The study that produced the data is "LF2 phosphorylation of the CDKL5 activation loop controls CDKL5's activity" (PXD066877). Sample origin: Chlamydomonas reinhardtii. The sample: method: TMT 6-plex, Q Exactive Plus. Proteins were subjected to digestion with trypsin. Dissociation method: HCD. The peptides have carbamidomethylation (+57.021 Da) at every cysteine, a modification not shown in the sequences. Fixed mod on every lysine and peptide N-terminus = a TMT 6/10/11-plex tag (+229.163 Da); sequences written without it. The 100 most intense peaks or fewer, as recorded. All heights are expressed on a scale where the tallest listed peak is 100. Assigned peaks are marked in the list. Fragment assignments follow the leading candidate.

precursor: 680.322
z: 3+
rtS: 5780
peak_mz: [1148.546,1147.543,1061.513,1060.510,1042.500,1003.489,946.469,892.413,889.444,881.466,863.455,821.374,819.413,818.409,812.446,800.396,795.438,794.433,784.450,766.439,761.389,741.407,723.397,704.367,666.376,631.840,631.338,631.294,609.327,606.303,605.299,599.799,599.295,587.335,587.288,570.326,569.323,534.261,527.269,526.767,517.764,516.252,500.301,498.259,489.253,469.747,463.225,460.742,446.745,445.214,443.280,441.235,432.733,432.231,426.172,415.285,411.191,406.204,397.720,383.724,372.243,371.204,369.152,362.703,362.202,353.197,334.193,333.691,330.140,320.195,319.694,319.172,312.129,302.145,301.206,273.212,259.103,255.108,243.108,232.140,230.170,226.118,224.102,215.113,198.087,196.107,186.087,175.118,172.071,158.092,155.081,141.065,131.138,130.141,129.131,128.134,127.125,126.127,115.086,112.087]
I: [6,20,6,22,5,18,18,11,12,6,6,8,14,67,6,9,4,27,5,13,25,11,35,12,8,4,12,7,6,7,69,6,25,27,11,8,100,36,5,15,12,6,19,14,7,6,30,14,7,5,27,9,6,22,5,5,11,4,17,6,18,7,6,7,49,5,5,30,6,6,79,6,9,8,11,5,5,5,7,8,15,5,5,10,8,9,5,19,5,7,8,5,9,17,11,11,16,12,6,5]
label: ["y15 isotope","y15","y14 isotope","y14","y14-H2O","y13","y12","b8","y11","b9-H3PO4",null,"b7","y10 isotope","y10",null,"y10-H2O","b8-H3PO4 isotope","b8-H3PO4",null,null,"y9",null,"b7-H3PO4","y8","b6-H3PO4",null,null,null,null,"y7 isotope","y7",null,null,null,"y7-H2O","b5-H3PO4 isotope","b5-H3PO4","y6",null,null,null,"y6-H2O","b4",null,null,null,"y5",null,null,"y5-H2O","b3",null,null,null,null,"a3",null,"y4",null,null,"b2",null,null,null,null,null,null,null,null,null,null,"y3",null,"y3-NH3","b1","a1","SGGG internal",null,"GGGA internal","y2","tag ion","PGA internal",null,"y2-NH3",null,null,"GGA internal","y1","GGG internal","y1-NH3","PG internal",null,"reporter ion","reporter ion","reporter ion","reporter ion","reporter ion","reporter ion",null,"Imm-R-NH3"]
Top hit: AAAGS(+79.97)PGASGGGAGGVAAGSSGR
How sure: 0.99
Close rivals: nothing close
PTMs: phosphorylation on S5; Matched intensity: 62%; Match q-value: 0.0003; Source protein: AAA+ ATPase domain-containing protein (CHLRE_06g265950v5, A0A2K3DN16); Protein positions: 5294-5316; Order not shown by the fragments: S5-G7